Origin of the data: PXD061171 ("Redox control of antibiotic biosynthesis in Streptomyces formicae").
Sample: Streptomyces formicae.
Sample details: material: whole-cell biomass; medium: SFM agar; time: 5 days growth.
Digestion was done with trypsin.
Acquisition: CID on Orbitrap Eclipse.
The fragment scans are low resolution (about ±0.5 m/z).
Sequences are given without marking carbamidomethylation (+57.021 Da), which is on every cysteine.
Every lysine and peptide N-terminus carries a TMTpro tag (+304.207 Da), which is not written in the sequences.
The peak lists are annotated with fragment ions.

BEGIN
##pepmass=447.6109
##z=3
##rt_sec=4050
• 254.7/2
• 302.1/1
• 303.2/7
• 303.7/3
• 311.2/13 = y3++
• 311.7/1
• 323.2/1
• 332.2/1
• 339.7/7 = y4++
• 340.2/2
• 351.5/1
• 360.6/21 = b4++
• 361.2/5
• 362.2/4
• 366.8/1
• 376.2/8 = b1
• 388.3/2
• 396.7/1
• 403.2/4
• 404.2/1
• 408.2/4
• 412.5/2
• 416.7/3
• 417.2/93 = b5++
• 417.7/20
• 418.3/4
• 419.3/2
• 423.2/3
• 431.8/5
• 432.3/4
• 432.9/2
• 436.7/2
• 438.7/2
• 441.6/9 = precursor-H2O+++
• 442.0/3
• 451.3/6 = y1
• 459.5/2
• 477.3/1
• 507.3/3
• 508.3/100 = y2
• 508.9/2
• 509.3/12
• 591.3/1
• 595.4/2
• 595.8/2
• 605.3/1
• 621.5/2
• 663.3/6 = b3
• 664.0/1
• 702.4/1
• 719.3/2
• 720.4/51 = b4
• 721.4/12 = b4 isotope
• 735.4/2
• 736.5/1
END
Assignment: ATWGLGK
Confidence in the match: 99%
Mods: only the fixed ones | Mass error: -0.0 ppm | Backbone bonds with an ion: 5 of 6 | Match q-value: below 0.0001 | Neutral mass: 1339.811 Da | Stretches of unproven order: T2-W3